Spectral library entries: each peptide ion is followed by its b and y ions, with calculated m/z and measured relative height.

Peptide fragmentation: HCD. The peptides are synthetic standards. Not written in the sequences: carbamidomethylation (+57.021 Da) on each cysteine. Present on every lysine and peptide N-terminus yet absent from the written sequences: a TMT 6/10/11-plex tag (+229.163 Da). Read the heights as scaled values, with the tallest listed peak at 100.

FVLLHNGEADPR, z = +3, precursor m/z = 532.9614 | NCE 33
mass_to_charge=175.119, ab=9.0, annotation=y1+
mass_to_charge=272.172, ab=100.0, annotation=y2+
mass_to_charge=377.239, ab=2.0, annotation=b1+
mass_to_charge=420.271, ab=7.0, annotation=b5++
mass_to_charge=476.307, ab=5.0, annotation=b2+
mass_to_charge=477.292, ab=8.0, annotation=b6++
mass_to_charge=505.803, ab=4.0, annotation=b7++
mass_to_charge=570.324, ab=6.0, annotation=b8++
mass_to_charge=589.391, ab=12.0, annotation=b3+
mass_to_charge=605.843, ab=3.0, annotation=b9++
mass_to_charge=644.300, ab=2.0, annotation=y6+
mass_to_charge=663.356, ab=22.0, annotation=b10++
mass_to_charge=702.475, ab=18.0, annotation=b4+
mass_to_charge=758.343, ab=3.0, annotation=y7+
mass_to_charge=839.534, ab=2.0, annotation=b5+

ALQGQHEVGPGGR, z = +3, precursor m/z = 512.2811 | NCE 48
mass_to_charge=175.119, ab=42.0, annotation=y1+
mass_to_charge=193.611, ab=4.0, annotation=y4++
mass_to_charge=232.140, ab=4.0, annotation=y2+
mass_to_charge=289.162, ab=8.0, annotation=y3+
mass_to_charge=301.207, ab=100.0, annotation=b1+
mass_to_charge=386.215, ab=29.0, annotation=y4+
mass_to_charge=404.707, ab=3.0, annotation=y8++
mass_to_charge=414.291, ab=92.0, annotation=b2+
mass_to_charge=432.748, ab=11.0, annotation=b6++
mass_to_charge=443.236, ab=69.0, annotation=y5+
mass_to_charge=497.269, ab=3.0, annotation=b7++
mass_to_charge=542.305, ab=41.0, annotation=y6+
mass_to_charge=542.350, ab=43.0, annotation=b3+
mass_to_charge=599.371, ab=56.0, annotation=b4+
mass_to_charge=671.347, ab=37.0, annotation=y7+
mass_to_charge=727.430, ab=59.0, annotation=b5+
mass_to_charge=808.406, ab=8.0, annotation=y8+

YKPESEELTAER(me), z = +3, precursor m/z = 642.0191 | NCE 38
mass_to_charge=189.135, ab=100.0, annotation=y1+
mass_to_charge=318.177, ab=3.0, annotation=y2+
mass_to_charge=375.749, ab=46.0, annotation=b2++
mass_to_charge=389.214, ab=6.0, annotation=y3+
mass_to_charge=393.234, ab=25.0, annotation=b1+
mass_to_charge=424.276, ab=1.0, annotation=b3++
mass_to_charge=488.797, ab=26.0, annotation=b4++
mass_to_charge=490.262, ab=10.0, annotation=y4+
mass_to_charge=532.313, ab=7.0, annotation=b5++
mass_to_charge=596.834, ab=17.0, annotation=b6++
mass_to_charge=603.346, ab=13.0, annotation=y5+
mass_to_charge=661.356, ab=39.0, annotation=b7++
mass_to_charge=717.898, ab=14.0, annotation=b8++
mass_to_charge=732.389, ab=7.0, annotation=y6+
mass_to_charge=750.491, ab=3.0, annotation=b2+
mass_to_charge=766.412, ab=8.0, annotation=y11++
mass_to_charge=768.422, ab=10.0, annotation=b9++
mass_to_charge=803.940, ab=3.0, annotation=b10++
mass_to_charge=861.431, ab=3.0, annotation=y7+
mass_to_charge=868.461, ab=4.0, annotation=b11++
mass_to_charge=948.463, ab=8.0, annotation=y8+
mass_to_charge=1077.506, ab=2.0, annotation=y9+
mass_to_charge=1174.559, ab=19.0, annotation=y10+

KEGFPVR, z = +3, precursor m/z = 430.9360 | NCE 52
mass_to_charge=175.119, ab=100.0, annotation=y1+
mass_to_charge=186.124, ab=1.0, annotation=y3++
mass_to_charge=274.187, ab=5.0, annotation=y2+
mass_to_charge=294.218, ab=8.0, annotation=b1++
mass_to_charge=358.739, ab=39.0, annotation=b2++
mass_to_charge=371.240, ab=19.0, annotation=y3+
mass_to_charge=387.250, ab=39.0, annotation=b3++
mass_to_charge=460.784, ab=1.0, annotation=b4++
mass_to_charge=518.309, ab=2.0, annotation=y4+
mass_to_charge=575.330, ab=11.0, annotation=y5+
mass_to_charge=704.373, ab=2.0, annotation=y6+
mass_to_charge=716.471, ab=2.0, annotation=b2+
mass_to_charge=773.492, ab=1.0, annotation=b3+

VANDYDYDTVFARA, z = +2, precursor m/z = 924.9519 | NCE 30
mass_to_charge=329.239, ab=45.5, annotation=b1+
mass_to_charge=400.276, ab=27.3, annotation=b2+
mass_to_charge=514.319, ab=9.1, annotation=b3+
mass_to_charge=629.346, ab=54.5, annotation=b4+
mass_to_charge=664.378, ab=100.0, annotation=y6+
mass_to_charge=792.409, ab=9.1, annotation=b5+
mass_to_charge=907.436, ab=72.7, annotation=b6+
mass_to_charge=942.468, ab=54.5, annotation=y8+
mass_to_charge=1185.526, ab=45.5, annotation=b8+
mass_to_charge=1220.558, ab=36.4, annotation=y10+
mass_to_charge=1286.574, ab=9.1, annotation=b9+
mass_to_charge=1449.628, ab=9.1, annotation=y12+
mass_to_charge=1520.665, ab=27.3, annotation=y13+

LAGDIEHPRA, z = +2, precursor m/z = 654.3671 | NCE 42
mass_to_charge=343.209, ab=42.0, annotation=y3+
mass_to_charge=414.291, ab=23.0, annotation=b2+
mass_to_charge=480.268, ab=49.0, annotation=y4+
mass_to_charge=483.266, ab=11.0, annotation=b7++
mass_to_charge=586.340, ab=100.0, annotation=b4+
mass_to_charge=699.424, ab=27.0, annotation=b5+
mass_to_charge=722.394, ab=56.0, annotation=y6+
mass_to_charge=828.466, ab=74.0, annotation=b6+
mass_to_charge=894.443, ab=19.0, annotation=y8+
mass_to_charge=965.480, ab=40.0, annotation=y9+

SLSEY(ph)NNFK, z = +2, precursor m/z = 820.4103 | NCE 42
mass_to_charge=317.202, ab=100.0, annotation=b1+
mass_to_charge=376.276, ab=66.0, annotation=y1+
mass_to_charge=430.286, ab=46.0, annotation=b2+
mass_to_charge=517.318, ab=28.0, annotation=b3+
mass_to_charge=523.344, ab=31.0, annotation=y2+
mass_to_charge=637.387, ab=16.0, annotation=y3+
mass_to_charge=646.361, ab=35.0, annotation=b4+
mass_to_charge=751.430, ab=10.0, annotation=y4+
mass_to_charge=889.391, ab=6.0, annotation=b5+
mass_to_charge=994.460, ab=3.0, annotation=y5+
mass_to_charge=1003.434, ab=7.0, annotation=b6+
mass_to_charge=1117.476, ab=7.0, annotation=b7+
mass_to_charge=1123.502, ab=2.0, annotation=y6+
mass_to_charge=1210.534, ab=4.0, annotation=y7+
mass_to_charge=1264.545, ab=2.0, annotation=b8+
mass_to_charge=1323.618, ab=2.0, annotation=y8+